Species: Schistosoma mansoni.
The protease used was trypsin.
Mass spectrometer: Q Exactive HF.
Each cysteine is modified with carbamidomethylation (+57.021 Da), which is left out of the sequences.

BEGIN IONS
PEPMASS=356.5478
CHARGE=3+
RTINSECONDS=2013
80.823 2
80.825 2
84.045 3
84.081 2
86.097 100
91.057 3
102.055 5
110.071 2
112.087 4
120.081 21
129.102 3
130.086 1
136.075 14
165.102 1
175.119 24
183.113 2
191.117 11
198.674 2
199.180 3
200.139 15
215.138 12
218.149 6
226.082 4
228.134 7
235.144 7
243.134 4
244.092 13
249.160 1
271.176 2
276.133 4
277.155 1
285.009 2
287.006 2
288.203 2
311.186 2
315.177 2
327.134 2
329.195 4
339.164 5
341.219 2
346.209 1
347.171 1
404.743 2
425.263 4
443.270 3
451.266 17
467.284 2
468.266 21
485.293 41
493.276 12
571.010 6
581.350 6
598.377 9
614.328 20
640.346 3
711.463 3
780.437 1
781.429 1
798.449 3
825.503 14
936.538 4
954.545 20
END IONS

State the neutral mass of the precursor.
1066.622 Da, obtained as 3 × (m/z − 1.00728).

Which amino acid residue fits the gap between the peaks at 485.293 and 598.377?
The difference is 113.084, which corresponds to leucine or isoleucine (L/I), residue mass 113.084.

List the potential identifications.
* IENLLPGRR [99%]

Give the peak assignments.
immonium E-18 84.045, immonium L/I 86.097, immonium E 102.055, immonium R-17 112.087, y1 175.119, int. NL-28 200.139, a2 215.138, int. EN-18 226.082, int. NL 228.134, b2 243.134, int. EN 244.092, b3-18 339.164, int. NLL 341.219, y7-17^2 404.743, y4-18 467.284, y4-17 468.266, y4 485.293, y5-17 581.350, y5 598.377, y6 711.463, y7 825.503, y8-18 936.538, y8 954.545

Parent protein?
200-kDa GPI-anchored surface glycoprotein (A0A3Q0KCT5), residues 1055 to 1063; it is shared, with other genes numbering 1.

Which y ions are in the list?
y1, y4, y5, y6, y7 and y8.

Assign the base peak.
m/z 86.097 is labelled immonium L/I, which refers to the immonium ion of leucine or isoleucine.

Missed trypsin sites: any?
The missed-cleavage count is 1, with no cut after R8.